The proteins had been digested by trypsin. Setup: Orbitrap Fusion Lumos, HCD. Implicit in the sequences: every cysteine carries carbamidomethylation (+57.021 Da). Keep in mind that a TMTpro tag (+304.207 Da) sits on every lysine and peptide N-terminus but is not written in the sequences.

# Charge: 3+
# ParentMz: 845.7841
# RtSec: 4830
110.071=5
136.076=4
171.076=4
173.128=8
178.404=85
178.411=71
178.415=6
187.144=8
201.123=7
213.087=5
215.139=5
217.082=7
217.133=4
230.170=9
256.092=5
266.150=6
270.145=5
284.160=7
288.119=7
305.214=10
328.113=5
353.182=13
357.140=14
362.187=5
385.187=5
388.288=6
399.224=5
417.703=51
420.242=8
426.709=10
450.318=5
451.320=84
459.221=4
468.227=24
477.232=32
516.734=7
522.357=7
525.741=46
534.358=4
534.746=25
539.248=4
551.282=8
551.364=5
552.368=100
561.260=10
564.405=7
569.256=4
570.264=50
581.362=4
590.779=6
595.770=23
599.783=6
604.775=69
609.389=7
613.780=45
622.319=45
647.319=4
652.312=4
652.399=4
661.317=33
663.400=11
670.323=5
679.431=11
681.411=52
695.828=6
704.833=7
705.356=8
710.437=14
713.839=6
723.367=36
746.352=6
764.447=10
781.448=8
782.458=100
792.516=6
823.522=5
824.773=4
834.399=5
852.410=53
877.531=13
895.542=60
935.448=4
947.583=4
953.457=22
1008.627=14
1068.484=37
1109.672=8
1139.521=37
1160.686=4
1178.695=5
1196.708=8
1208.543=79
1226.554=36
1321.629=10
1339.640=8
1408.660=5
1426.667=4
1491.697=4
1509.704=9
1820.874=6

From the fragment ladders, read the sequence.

Precursor m/z 845.7841 at 3+ works out to 2534.330 Da neutral mass.

The y ladder begins at 19.018 (water plus a proton) and is read from the C-terminus:
y1 451.320: +432.302 = K(+304.21)
y2 552.368: +101.048 = T
y3 681.411: +129.043 = E
y4 782.458: +101.047 = T
y5 895.542: +113.084 = L/I
y6 1008.627: +113.085 = L/I
y7 1109.672: +101.045 = T
y8 1196.708: +87.036 = S
Remaining mass between the last y ion and MH+: 1338.63 = a stretch of undetermined residues

The b series goes from the N-terminus, and its starting value is a proton (1.007):
b1 420.242: +419.235 = D with the terminal +304.21
b2 551.282: +131.040 = M
b3 622.319: +71.037 = A
b4 723.367: +101.048 = T
b5 852.410: +129.043 = E
b6 953.457: +101.047 = T
b7 1068.484: +115.027 = D
b8 1139.521: +71.037 = A
b9 1226.554: +87.033 = S
b10 1339.640: +113.086 = L/I
b11 1426.667: +87.027 = S

The assignment is DMATETDASLSTLLTETK, and calculation gives its mass as 2534.328 Da. The mass differences alone cannot distinguish L from I.

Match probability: 99%
Fragment assignments:
173.128  int SL-CO
187.144  int TL-CO
201.123  int SL
215.139  int TL
217.082  int TD
288.119  int TDA
305.214  cleaved tag
420.242  b1
451.320  y1
534.358  y2-H2O
551.282  b2
552.368  y2
622.319  b3
663.400  y3-H2O
681.411  y3
705.356  b4-H2O
723.367  b4
764.447  y4-H2O
782.458  y4
834.399  b5-H2O
852.410  b5
877.531  y5-H2O
895.542  y5
935.448  b6-H2O
953.457  b6
1008.627  y6
1068.484  b7
1109.672  y7
1139.521  b8
1178.695  y8-H2O
1196.708  y8
1208.543  b9-H2O
1226.554  b9
1321.629  b10-H2O
1339.640  b10
1408.660  b11-H2O
1426.667  b11
1509.704  b12-H2O